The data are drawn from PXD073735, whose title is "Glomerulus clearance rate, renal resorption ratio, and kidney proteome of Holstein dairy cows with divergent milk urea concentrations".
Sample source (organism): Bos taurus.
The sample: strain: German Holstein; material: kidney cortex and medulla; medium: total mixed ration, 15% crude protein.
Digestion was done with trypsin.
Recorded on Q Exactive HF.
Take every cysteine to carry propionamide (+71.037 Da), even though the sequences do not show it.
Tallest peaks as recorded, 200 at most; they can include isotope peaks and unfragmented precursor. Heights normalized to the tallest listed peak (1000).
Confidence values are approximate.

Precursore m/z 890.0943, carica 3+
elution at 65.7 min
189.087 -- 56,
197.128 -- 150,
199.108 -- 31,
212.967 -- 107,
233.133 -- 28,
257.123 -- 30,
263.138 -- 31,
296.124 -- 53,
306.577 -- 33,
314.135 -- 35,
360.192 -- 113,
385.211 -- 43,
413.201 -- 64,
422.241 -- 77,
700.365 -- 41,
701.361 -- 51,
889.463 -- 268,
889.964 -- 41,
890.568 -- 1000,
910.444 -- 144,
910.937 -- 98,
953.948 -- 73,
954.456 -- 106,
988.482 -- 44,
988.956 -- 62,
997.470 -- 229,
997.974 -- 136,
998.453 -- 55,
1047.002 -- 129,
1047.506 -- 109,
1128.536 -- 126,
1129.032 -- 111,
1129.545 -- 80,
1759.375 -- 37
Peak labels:
a(2): 189.087
int(PV): 197.128
int(TP): 199.108
int(VY): 263.138
b(3)-H2O: 296.124
b(3): 314.135
int(PVY): 360.192
b(4): 413.201
y(4): 422.241
y(16)++: 910.444
y(17)++: 953.948
y(17)++ iso1: 954.456
y(18)-H2O++: 988.482
y(18)-NH3++: 988.956
y(18)++: 997.470
y(18)++ iso1: 997.974
y(19)++: 1047.002
y(19)++ iso1: 1047.506
y(20)++: 1128.536
y(20)++ iso1: 1129.032
Match: DTPVYVSSPTW[+31.9898]ENHNGVFIAAGFK
Confidence: unlikely
Precursor neutral mass: 2667.261 Da